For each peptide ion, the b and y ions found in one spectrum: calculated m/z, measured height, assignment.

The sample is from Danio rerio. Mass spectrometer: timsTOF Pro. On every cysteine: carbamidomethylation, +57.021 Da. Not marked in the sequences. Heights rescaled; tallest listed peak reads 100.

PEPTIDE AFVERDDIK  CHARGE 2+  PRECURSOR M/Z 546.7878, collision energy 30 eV
219.113: 10 = b2
260.197: 45 = y2
318.181: 11 = b3
375.224: 11 = y3
447.224: 5 = b4
490.251: 14 = y4
603.325: 13 = b5
646.352: 15 = y5
718.352: 11 = b6
775.394: 26 = y6
833.379: 100 = b7
874.463: 23 = y7
946.463: 21 = b8
1021.531: 14 = y8

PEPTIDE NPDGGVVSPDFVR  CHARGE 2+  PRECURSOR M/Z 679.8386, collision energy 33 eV
212.103: 21 = b2
274.187: 16 = y2
327.130: 34 = b3
384.151: 26 = b4
421.256: 25 = y3
441.173: 32 = b5
536.283: 27 = y4
540.241: 49 = b6
633.336: 100 = y5
639.310: 22 = b7
720.367: 91 = y6
726.342: 16 = b8
819.436: 51 = y7
918.504: 12 = y8
938.421: 14 = b10
975.526: 21 = y9
1032.547: 50 = y10
1147.574: 20 = y11
1244.627: 24 = y12

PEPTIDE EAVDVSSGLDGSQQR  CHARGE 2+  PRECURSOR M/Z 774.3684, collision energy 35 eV
300.155: 51 = b3
303.178: 29 = y2
415.182: 100 = b4
431.236: 39 = y3
514.251: 14 = b5
518.268: 50 = y4
575.290: 35 = y5
601.283: 75 = b6
688.315: 23 = b7
690.317: 57 = y6
745.336: 39 = b8
803.401: 21 = y7
858.420: 28 = b9
860.422: 29 = y8
947.454: 27 = y9
1034.486: 31 = y10
1133.555: 9 = y11
1248.582: 6 = y12

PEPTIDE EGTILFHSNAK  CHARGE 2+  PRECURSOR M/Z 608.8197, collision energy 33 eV
288.119: 24 = b3
332.193: 24 = y3
401.203: 17 = b4
419.225: 62 = y4
514.287: 15 = b5
556.284: 72 = y5
661.356: 8 = b6
703.352: 100 = y6
798.414: 20 = b7
816.436: 76 = y7
885.446: 9 = b8
929.520: 26 = y8
1070.526: 4 = b10
1087.589: 4 = y10

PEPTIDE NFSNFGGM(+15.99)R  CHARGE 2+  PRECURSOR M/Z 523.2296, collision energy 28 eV
262.119: 35 = b2
349.151: 52 = b3
379.176: 30 = y3
436.197: 32 = y4
463.194: 26 = b4
583.266: 68 = y5
610.262: 61 = b5
667.283: 7 = b6
697.309: 75 = y6
784.341: 100 = y7
931.409: 29 = y8

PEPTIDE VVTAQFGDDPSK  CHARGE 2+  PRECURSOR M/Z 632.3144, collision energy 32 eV
234.145: 24 = y2
300.192: 17 = b3
331.198: 49 = y3
371.229: 20 = b4
446.225: 40 = y4
499.287: 6 = b5
561.251: 11 = y5
618.273: 56 = y6
646.356: 13 = b6
765.341: 100 = y7
893.400: 17 = y8
933.431: 20 = b9
964.437: 21 = y9
1065.485: 18 = y10
1164.553: 11 = y11

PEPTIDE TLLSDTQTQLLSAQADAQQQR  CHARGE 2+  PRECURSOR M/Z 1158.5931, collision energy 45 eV
215.139: 63 = b2
303.178: 40 = y2
328.223: 54 = b3
415.255: 81 = b4
431.236: 100 = y3
530.282: 44 = b5
559.295: 73 = y4
630.332: 90 = y5
631.330: 60 = b6
745.359: 37 = y6
759.388: 36 = b7
816.396: 36 = y7
860.436: 54 = b8
944.454: 41 = y8
988.495: 30 = b9
1015.492: 13 = y9
1101.579: 44 = b10
1102.524: 97 = y10
1214.663: 59 = b11
1215.608: 30 = y11
1301.695: 73 = b12
1328.692: 39 = y12
1456.750: 14 = y13
1686.854: 14 = b16

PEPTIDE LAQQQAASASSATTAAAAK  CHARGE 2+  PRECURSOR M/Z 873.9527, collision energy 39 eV
289.187: 17 = y3
313.187: 53 = b3
360.224: 33 = y4
431.261: 32 = y5
441.246: 100 = b4
532.309: 18 = y6
569.304: 70 = b5
633.357: 9 = y7
640.341: 53 = b6
704.394: 8 = y8
711.378: 37 = b7
791.426: 47 = y9
798.410: 19 = b8
869.448: 22 = b9
878.458: 54 = y10
949.495: 8 = y11
956.480: 19 = b10
1036.527: 20 = y12
1043.512: 8 = b11
1107.564: 27 = y13
1178.601: 8 = y14

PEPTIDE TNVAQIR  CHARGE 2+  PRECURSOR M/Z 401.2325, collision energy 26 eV
216.098: 15 = b2
288.203: 26 = y2
315.166: 17 = b3
386.203: 9 = b4
416.262: 47 = y3
487.299: 100 = y4
586.367: 50 = y5
700.410: 23 = y6

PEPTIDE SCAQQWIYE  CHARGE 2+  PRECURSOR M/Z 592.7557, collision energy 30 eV
248.070: 28 = b2
311.124: 74 = y2
319.107: 27 = b3
424.208: 21 = y3
447.166: 100 = b4
575.224: 80 = b5
610.287: 13 = y4
761.304: 56 = b6
874.388: 38 = b7

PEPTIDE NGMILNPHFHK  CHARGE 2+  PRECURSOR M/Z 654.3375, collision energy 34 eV
284.172: 26 = y2
303.112: 83 = b3
416.196: 46 = b4
431.240: 44 = y3
529.280: 48 = b5
568.299: 14 = y4
643.323: 15 = b6
665.352: 100 = y5
779.395: 29 = y6
877.435: 20 = b8
892.479: 58 = y7
1005.563: 9 = y8
1136.603: 8 = y9
1161.562: 30 = b10

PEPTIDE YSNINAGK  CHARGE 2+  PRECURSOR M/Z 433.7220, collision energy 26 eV
204.134: 18 = y2
251.103: 24 = b2
275.171: 52 = y3
365.146: 26 = b3
389.214: 80 = y4
478.230: 18 = b4
502.298: 43 = y5
592.273: 4 = b5
616.341: 58 = y6
703.373: 100 = y7